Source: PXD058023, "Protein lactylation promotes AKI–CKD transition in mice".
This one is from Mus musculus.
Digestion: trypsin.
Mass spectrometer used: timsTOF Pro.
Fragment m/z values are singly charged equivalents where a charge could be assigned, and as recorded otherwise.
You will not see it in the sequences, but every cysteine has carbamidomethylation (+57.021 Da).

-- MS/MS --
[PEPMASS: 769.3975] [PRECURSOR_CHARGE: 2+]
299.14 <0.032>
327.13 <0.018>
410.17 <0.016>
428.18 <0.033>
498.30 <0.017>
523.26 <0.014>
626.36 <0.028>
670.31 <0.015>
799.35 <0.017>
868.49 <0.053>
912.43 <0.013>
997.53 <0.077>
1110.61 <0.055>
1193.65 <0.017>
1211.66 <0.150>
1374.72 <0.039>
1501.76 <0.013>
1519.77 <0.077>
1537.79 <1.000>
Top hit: YYTLEEIQK[hydroxyisobutyryl]HK
Posterior probability: 90%
PTMs: hydroxyisobutyrylation on K9; Molecular formula: C71H108N16O22; Calculated monoisotopic mass: 1536.7824 Da; Share of listed intensity explained: 95%; Backbone bonds with an ion: 8 of 10; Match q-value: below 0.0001; Protein match: Cytochrome b5 (Cyb5a, P56395); Residues: 11-21; Measured neutral mass: 1536.780 Da; Stretches of unproven order: K9-K11
Identified fragments: 299.14 [a2]; 327.13 [b2]; 410.17 [b3-H2O]; 428.18 [b3]; 498.30 [y3]; 523.26 [b4-H2O]; 626.36 [y4]; 670.31 [b5]; 799.35 [b6]; 868.49 [y6]; 912.43 [b7]; 997.53 [y7]; 1110.61 [y8]; 1193.65 [y9-H2O]; 1211.66 [y9]; 1374.72 [y10]; 1537.79 [precursor]